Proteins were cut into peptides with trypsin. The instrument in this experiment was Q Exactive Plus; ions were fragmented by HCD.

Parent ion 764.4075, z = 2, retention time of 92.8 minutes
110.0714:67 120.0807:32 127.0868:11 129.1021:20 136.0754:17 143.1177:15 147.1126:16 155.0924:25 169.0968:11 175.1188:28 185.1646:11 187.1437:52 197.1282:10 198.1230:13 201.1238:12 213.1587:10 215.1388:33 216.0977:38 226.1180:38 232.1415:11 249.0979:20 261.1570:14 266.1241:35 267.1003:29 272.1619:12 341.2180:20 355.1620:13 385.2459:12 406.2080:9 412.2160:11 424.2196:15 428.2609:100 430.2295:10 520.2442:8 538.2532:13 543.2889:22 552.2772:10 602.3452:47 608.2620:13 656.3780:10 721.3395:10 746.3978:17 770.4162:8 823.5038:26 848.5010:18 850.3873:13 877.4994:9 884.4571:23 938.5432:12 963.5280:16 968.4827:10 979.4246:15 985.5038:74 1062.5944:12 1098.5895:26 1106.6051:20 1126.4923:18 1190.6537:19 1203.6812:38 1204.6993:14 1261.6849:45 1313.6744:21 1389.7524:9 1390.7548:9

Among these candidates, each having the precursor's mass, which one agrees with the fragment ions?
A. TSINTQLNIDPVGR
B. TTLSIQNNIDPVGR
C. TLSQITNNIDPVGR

C fits best. Tally of matched b and y ions: 6 for A, 7 for B and 12 for C.

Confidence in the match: confident
Ions assigned:
| m/z | ion |
|---|---|
| 175.12 | y(1) |
| 232.14 | y(2) |
| 428.26 | y(4) |
| 543.29 | y(5) |
| 656.38 | y(6) |
| 770.42 | y(7) |
| 884.46 | y(8) |
| 985.50 | y(9) |
| 1098.59 | y(10) |
| 1313.67 | y(12) |
| 215.14 | b(2) |
| 430.23 | b(4) |
| 968.48 | y(9)-NH3 |
| 197.13 | b(2)-H2O |
| 412.22 | b(4)-H2O |
| 187.14 | a(2) |